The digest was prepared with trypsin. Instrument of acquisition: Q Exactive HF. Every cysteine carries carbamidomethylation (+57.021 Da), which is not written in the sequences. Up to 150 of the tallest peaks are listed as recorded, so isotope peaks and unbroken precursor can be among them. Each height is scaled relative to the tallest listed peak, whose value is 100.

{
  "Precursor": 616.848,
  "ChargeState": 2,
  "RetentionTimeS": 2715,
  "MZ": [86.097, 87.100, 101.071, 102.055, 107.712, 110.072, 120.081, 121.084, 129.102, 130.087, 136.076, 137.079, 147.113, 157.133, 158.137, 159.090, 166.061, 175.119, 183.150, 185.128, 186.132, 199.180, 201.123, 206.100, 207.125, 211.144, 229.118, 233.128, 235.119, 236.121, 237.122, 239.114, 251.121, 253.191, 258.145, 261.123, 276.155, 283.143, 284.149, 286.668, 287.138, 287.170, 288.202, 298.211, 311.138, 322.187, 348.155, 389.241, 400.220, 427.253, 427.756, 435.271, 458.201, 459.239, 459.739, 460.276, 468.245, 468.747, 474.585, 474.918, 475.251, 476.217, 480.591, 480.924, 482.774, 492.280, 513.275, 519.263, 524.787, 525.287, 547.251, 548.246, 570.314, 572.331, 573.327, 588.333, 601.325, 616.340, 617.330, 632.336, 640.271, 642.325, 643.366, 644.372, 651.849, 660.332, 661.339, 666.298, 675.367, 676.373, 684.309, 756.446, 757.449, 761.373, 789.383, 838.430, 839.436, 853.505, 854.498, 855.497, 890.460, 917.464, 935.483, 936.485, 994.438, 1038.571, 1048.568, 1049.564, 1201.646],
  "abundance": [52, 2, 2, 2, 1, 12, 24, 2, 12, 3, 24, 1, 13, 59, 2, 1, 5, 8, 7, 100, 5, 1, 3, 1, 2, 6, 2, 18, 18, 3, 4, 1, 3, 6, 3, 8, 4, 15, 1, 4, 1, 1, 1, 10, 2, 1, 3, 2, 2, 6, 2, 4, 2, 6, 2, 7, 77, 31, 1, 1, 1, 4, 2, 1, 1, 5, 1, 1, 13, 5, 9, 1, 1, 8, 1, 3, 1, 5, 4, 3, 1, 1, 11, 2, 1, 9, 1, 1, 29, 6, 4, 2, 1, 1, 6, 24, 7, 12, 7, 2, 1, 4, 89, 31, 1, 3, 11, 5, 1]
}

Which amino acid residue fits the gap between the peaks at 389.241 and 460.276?
Difference 71.035, in line with alanine (A) (residue mass 71.037).

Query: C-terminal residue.
Lysine, K.

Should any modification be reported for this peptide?
Nope.

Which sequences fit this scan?
1. AILPYSQALEK (0.99)

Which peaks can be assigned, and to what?
b2 185.128
y8 935.483
y8++ 468.245
a2 157.133
immonium L/I 86.097
y8++ 13C 468.747
y8 13C 936.485
y6 675.367
immonium Y 136.076
y7 838.430
PY-CO internal 233.128
y1 147.113
y9++ 524.787
y1-H2O 129.102
y9 1048.568
b3 298.211
PYSQA internal 547.251
PYSQAL internal 660.332
PY internal 261.123
y4 460.276
y7 13C 839.436
LP-CO internal 183.150
y6 13C 676.373
LP internal 211.144
y8-H2O++ 459.239
y9++ 13C 525.287
b2 13C 186.132
y9 13C 1049.564
y2 276.155
PYSQ internal 476.217
y8-H2O 917.464
y5 588.333
y1-NH3 130.087
PYS internal 348.155
y2-H2O 258.145
y8-H2O++ 13C 459.739
immonium Q 101.071
a2 13C 158.137
y3 389.241
immonium E 102.055
immonium L/I 13C 87.100
SQAL internal 400.220
PYSQAL internal 13C 661.339
immonium Y 13C 137.079